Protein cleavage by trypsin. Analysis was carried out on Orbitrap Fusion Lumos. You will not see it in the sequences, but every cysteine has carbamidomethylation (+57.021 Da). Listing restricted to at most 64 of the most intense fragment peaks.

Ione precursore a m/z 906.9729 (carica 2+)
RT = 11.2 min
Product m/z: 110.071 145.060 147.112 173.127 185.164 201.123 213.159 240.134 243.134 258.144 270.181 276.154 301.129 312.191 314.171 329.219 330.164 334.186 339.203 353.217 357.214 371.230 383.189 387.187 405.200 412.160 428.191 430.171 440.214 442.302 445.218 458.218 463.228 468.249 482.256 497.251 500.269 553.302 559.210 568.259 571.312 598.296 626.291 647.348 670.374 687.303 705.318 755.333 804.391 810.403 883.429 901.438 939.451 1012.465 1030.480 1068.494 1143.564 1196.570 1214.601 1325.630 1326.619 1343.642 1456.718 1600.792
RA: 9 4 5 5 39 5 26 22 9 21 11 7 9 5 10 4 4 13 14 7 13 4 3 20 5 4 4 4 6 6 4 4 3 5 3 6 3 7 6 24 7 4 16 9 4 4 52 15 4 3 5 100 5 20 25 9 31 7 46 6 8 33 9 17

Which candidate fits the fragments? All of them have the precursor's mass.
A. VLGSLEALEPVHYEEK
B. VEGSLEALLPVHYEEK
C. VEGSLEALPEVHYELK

A
In terms of matched b and y ions, the counts are 17 for A, 7 for B and 1 for C.

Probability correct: 0.99
Annotated peaks: 147.11 (y1) | 276.15 (y2) | 405.20 (y3) | 568.26 (y4) | 705.32 (y5) | 804.39 (y6) | 901.44 (y7) | 1030.48 (y8) | 1143.56 (y9) | 1214.60 (y10) | 1343.64 (y11) | 1456.72 (y12) | 1600.79 (y14) | 213.16 (b2) | 270.18 (b3) | 357.21 (b4) | 670.37 (b7) | 258.14 (y2-18) | 387.19 (y3-18) | 687.30 (y5-18) | 883.43 (y7-18) | 1012.47 (y8-18) | 1325.63 (y11-18) | 1326.62 (y11-17) | 339.20 (b4-18) | 185.16 (a2) | 329.22 (a4) | 145.06 (internal-GS) | 173.13 (internal-SL-28) | 201.12 (internal-SL) | 243.13 (internal-LE) | 301.13 (internal-HY) | 314.17 (internal-LEA) | 330.16 (internal-SLE) | 334.19 (internal-PVH) | 371.23 (internal-LGSL) | 412.16 (internal-HYE-18) | 430.17 (internal-HYE) | 463.23 (internal-EPVH) | 497.25 (internal-PVHY) | 559.21 (internal-HYEE) | 626.29 (internal-PVHYE) | 755.33 (internal-PVHYEE) | 110.07 (immonium H)